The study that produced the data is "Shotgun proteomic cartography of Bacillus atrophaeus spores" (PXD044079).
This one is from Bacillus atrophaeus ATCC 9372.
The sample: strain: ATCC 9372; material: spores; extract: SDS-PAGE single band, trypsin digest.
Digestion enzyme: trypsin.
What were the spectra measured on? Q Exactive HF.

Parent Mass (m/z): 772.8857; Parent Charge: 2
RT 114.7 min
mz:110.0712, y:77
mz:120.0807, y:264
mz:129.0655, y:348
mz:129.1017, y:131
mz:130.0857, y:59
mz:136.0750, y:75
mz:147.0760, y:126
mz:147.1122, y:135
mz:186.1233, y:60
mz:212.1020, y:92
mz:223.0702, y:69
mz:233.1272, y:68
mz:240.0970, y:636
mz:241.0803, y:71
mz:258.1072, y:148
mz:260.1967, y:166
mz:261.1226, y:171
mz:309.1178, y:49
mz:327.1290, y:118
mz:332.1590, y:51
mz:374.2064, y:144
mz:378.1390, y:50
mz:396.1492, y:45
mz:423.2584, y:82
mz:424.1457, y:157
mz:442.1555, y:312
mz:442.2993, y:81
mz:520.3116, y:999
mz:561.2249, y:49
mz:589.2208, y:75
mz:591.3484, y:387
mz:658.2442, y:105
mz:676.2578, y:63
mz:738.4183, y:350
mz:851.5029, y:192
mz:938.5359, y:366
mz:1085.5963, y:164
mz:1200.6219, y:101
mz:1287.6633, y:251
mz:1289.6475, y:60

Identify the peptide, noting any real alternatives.
EQSDFSLFAPYLK (prob. 0.99)

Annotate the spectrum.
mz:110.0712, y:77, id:?
mz:120.0807, y:264, id:imm F
mz:129.0655, y:348, id:?
mz:129.1017, y:131, id:y(1)-H2O
mz:130.0857, y:59, id:y(1)-NH3
mz:136.0750, y:75, id:imm Y
mz:147.0760, y:126, id:?
mz:147.1122, y:135, id:y(1)
mz:186.1233, y:60, id:?
mz:212.1020, y:92, id:?
mz:223.0702, y:69, id:?
mz:233.1272, y:68, id:int(PY-CO)
mz:240.0970, y:636, id:b(2)-H2O
mz:241.0803, y:71, id:b(2)-NH3
mz:258.1072, y:148, id:b(2)
mz:260.1967, y:166, id:y(2)
mz:261.1226, y:171, id:int(PY)
mz:309.1178, y:49, id:?
mz:327.1290, y:118, id:b(3)-H2O
mz:332.1590, y:51, id:int(APY)
mz:374.2064, y:144, id:int(PYL)
mz:378.1390, y:50, id:?
mz:396.1492, y:45, id:?
mz:423.2584, y:82, id:y(3)
mz:424.1457, y:157, id:?
mz:442.1555, y:312, id:b(4)-H2O
mz:442.2993, y:81, id:?
mz:520.3116, y:999, id:y(4)
mz:561.2249, y:49, id:?
mz:589.2208, y:75, id:b(5)-H2O
mz:591.3484, y:387, id:y(5)
mz:658.2442, y:105, id:?
mz:676.2578, y:63, id:b(6)-H2O
mz:738.4183, y:350, id:y(6)
mz:851.5029, y:192, id:y(7)
mz:938.5359, y:366, id:y(8)
mz:1085.5963, y:164, id:y(9)
mz:1200.6219, y:101, id:y(10)
mz:1287.6633, y:251, id:y(11)
mz:1289.6475, y:60, id:?

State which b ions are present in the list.
b2.

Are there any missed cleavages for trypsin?
None were missed.

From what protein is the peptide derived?
Metal-dependent carboxypeptidase (BATR1942_08895, A0ABN3ZD92), residues 122 to 134.

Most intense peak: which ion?
What appears at m/z 520.3116 is y(4), namely the last 4 residues (PYLK), charge 1+.